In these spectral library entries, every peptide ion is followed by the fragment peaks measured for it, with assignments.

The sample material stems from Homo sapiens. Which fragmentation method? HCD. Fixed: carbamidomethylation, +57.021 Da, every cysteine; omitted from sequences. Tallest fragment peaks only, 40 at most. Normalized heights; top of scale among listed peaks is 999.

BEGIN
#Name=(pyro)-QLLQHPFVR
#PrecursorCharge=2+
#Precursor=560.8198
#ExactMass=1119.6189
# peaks
101.072 / 173 [Imm-Q]
110.072 / 696 [Imm-H]
115.087 / 27
120.081 / 44 [Imm-F]
131.119 / 55
136.076 / 54
143.082 / 26
158.093 / 41 [y1-NH3]
175.120 / 272 [y1]
197.129 / 94 [a2]
217.135 / 53 [internal PF-CO]
220.120 / 56
221.104 / 151
235.120 / 50 [internal HP]
242.151 / 75 [internal LQ]
245.130 / 94 [internal PF]
248.116 / 30
249.099 / 77
257.162 / 51 [y2-NH3]
272.177 / 73
273.181 / 91
274.189 / 47 [y2]
300.172 / 37
301.176 / 58
338.209 / 90 [b3]
344.199 / 43 [internal PFV]
355.236 / 39 [internal LLQ]
364.179 / 30
372.214 / 29
404.231 / 31 [y3-NH3]
421.258 / 63 [y3]
501.284 / 107 [y4-NH3]
518.311 / 999 [y4]
558.307 / 30
575.333 / 53 [a5]
603.329 / 38 [b5]
637.360 / 31
655.371 / 316 [y5]
766.404 / 76 [y6-NH3]
783.431 / 111 [y6]
END
Probability: 0.99

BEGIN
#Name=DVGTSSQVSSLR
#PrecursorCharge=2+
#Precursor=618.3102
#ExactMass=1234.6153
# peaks
113.070 / 33
120.080 / 77
127.086 / 76
131.081 / 23 [internal GT-CO]
142.086 / 91
158.091 / 18 [y1-NH3]
159.076 / 93 [internal GT]
169.096 / 53
170.080 / 19
171.075 / 25
175.118 / 149 [y1]
187.107 / 999 [a2]
200.102 / 25
201.123 / 17 [internal SL]
215.101 / 275 [b2]
216.099 / 17
228.096 / 49
229.117 / 25
272.123 / 93 [b3]
272.170 / 55
286.139 / 25
288.201 / 40 [y2]
315.037 / 21
327.163 / 18
355.158 / 23 [b4-H2O]
373.167 / 21 [b4]
375.232 / 101 [y3]
442.191 / 45 [b5-H2O]
445.235 / 17 [y4-NH3]
462.198 / 15
462.265 / 375 [y4]
561.331 / 183 [y5]
672.370 / 20 [y6-NH3]
689.393 / 118 [y6]
776.423 / 210 [y7]
845.438 / 15 [y8-H2O]
863.455 / 244 [y8]
964.497 / 50 [y9]
1003.509 / 89 [y10-H2O]
1021.521 / 277 [y10]
END
Probability: 0.99